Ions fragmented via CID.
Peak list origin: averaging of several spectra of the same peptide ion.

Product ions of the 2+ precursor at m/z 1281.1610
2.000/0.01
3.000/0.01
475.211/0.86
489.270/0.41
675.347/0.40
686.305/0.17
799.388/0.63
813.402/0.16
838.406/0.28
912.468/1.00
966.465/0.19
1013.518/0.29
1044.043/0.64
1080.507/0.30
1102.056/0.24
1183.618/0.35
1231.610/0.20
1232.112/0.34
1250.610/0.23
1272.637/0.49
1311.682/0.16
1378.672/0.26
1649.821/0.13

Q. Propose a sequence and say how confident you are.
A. VPYDPNLITGIQGLNQYWSNIR
Reliability: 99%

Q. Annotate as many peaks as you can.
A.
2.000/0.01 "unknown"
3.000/0.01 "unknown"
475.211/0.86 "b4"
489.270/0.41 "y4"
675.347/0.40 "y5"
686.305/0.17 "b6"
799.388/0.63 "b7"
813.402/0.16 "unknown"
838.406/0.28 "y6"
912.468/1.00 "b8"
966.465/0.19 "y7"
1013.518/0.29 "b9"
1044.043/0.64 "y18++"
1080.507/0.30 "y8"
1102.056/0.24 "unknown"
1183.618/0.35 "b11"
1231.610/0.20 "y21++"
1232.112/0.34 "y21++ 13C"
1250.610/0.23 "y10"
1272.637/0.49 "p-NH3++"
1311.682/0.16 "b12"
1378.672/0.26 "y11"
1649.821/0.13 "y14"

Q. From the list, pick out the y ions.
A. y4, y5, y6, y7, y8, y10, y11, y14, y18 and y21.

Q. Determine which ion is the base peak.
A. The peak at m/z 912.468 is assigned to b8, which represents the first 8 residues (VPYDPNLI), charge 1+.

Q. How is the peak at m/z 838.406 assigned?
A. m/z 838.406, ion y6, the last 6 residues (YWSNIR), charge 1+.